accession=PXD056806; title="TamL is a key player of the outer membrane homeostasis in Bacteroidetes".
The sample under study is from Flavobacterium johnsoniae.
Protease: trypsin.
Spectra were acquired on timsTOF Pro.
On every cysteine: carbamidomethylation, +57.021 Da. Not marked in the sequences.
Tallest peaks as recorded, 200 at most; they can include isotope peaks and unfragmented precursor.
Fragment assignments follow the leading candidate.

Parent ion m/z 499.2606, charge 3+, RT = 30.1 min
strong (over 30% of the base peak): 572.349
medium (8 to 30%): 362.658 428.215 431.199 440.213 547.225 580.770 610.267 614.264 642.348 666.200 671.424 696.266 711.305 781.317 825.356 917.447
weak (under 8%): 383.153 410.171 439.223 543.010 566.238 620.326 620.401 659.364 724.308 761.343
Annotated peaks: 572.349 -> y5+, 671.424 -> y6+, 610.267 -> b5+, 724.308 -> b6+, 362.658 -> b6++, 825.356 -> b7+
Top candidate: IM[Oxidation]HPDNTVVAQVR
Confidence in the match: 90%
Modified residues: oxidation on M2; Monoisotopic mass: 1494.7613 Da; Error: -0.9 ppm; Explained intensity: 45%; Bonds covered: 4 of 12; Taxon: Flavobacterium johnsoniae; Order taken from the database: I1-D5, V9-R13